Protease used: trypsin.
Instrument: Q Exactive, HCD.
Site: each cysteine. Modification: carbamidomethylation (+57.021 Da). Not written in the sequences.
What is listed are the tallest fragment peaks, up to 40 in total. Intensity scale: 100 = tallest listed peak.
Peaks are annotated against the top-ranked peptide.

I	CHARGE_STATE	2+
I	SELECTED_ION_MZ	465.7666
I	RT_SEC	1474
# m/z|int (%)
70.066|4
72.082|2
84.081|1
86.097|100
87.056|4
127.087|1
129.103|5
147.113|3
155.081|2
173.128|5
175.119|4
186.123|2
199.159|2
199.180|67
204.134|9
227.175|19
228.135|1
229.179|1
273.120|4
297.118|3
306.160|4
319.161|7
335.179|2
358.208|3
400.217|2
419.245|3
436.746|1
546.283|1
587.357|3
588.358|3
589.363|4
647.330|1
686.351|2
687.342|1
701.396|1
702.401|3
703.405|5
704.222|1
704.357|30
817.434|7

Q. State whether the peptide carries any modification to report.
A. No, none to report.

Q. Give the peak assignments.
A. 147.11 [y1+] | 204.13 [y2+] | 319.16 [y3+] | 546.28 [y5+] | 647.33 [y6+] | 704.36 [y7+] | 817.43 [y8+] | 227.18 [b2+] | 129.10 [y1-H2O+] | 186.12 [y2-H2O+] | 686.35 [y7-H2O+] | 400.22 [y8-H2O++] | 199.18 [a2+] | 228.14 [int NI] | 273.12 [int GTN] | 84.08 [imm(K-NH3)] | 86.10 [imm(L/I)] | 87.06 [imm(N)]

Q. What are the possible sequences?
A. ILGTNIDGK - 99%

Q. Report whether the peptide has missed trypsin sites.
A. There are none.